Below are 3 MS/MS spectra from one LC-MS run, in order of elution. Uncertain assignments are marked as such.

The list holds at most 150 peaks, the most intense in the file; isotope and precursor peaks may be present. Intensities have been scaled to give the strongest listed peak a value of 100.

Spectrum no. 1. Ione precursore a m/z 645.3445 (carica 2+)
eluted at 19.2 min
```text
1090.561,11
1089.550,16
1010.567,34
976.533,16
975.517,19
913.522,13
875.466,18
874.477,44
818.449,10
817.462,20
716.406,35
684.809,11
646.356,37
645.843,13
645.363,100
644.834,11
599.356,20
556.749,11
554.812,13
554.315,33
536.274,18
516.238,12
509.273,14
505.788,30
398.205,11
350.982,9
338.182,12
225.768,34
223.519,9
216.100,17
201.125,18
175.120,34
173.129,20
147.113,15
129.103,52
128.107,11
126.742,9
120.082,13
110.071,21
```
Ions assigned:
175.12 → y1+
716.41 → y7+
817.46 → y8+
874.48 → y9+
975.52 → y10+
1089.55 → y11+
201.13 → b2+
536.27 → y11-H2O++
398.21 → b4-H2O+
173.13 → a2+
216.10 → GTG internal
1090.56 → y11+ isotope
Putative peptide: VTNTGTGAQITAR
Confidence: confident
Modified residues: none
Monoisotopic mass: 1288.6735 Da
Order not shown by the fragments: V1-T2, G7-A12

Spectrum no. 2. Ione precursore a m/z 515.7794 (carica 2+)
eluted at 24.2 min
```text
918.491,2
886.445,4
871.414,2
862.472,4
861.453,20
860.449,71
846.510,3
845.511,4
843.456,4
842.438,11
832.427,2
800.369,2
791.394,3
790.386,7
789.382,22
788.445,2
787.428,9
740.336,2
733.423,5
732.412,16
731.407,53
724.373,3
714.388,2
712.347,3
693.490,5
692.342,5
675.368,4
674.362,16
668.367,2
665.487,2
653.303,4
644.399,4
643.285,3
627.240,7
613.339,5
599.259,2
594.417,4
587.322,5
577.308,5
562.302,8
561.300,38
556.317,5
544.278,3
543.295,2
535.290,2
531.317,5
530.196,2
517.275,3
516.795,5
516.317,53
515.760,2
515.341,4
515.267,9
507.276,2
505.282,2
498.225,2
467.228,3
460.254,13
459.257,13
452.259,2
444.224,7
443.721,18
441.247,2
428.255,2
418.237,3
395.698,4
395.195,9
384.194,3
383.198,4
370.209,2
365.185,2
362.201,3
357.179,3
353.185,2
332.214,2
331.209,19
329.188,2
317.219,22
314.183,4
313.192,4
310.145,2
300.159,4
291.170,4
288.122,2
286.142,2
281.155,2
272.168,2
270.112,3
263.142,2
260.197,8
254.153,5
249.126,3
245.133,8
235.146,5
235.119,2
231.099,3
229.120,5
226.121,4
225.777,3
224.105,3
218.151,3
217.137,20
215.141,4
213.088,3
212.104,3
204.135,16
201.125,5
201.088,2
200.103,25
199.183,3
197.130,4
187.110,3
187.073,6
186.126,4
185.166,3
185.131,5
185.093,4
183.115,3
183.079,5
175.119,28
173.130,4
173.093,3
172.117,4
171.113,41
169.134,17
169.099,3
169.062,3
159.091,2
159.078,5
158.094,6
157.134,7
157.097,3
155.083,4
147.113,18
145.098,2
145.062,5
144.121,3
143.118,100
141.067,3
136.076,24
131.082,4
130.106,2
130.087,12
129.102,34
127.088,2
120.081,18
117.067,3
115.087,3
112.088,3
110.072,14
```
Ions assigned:
175.12 → y1+
331.21 → y3+
561.30 → y5+
281.16 → y5++
731.41 → y7+
860.45 → y8+
171.11 → b2+
300.16 → b3+
357.18 → b4+
158.09 → y1-NH3+
314.18 → y3-NH3+
543.30 → y5-H2O+
544.28 → y5-NH3+
842.44 → y8-H2O+
143.12 → a2+
286.14 → VEG internal
288.12 → TEG internal
112.09 → imm R-NH3
144.12 → a2+ isotope
172.12 → b2+ isotope
332.21 → y3+ isotope
562.30 → y5+ isotope
732.41 → y7+ isotope
861.45 → y8+ isotope
Putative peptide: AVEGITEGVR
Confidence: likely

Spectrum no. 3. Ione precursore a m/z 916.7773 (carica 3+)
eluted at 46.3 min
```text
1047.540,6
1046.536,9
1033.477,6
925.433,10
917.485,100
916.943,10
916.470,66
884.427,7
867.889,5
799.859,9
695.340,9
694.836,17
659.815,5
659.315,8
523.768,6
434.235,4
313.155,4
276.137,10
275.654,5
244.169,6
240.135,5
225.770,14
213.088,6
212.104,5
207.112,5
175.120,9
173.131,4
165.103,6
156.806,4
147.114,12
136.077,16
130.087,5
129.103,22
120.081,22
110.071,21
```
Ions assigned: none
Putative peptide: no peptide assigned

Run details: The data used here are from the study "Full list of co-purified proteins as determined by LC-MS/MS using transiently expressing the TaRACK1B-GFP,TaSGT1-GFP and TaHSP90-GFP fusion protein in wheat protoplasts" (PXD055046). Sampled organism(s): Triticum aestivum. GFP-tagged wheat proteins TaRACK1B, TaSGT1 and TaHSP90 were transiently expressed in wheat protoplasts and immunoprecipitated to identify their co-purifying interacting proteins by LC-MS/MS. Each run holds the pull-down of one bait protein. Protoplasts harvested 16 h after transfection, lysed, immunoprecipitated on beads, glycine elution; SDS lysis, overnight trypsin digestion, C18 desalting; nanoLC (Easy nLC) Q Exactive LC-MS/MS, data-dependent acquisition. The sample: material: protoplasts; genotype: transient expression of TaSGT1-GFP; treatment: bait TaSGT1-GFP; time: 16 h after transfection; extract: immunoprecipitation eluate. The proteins had been digested by trypsin. The spectra were recorded with HCD fragmentation.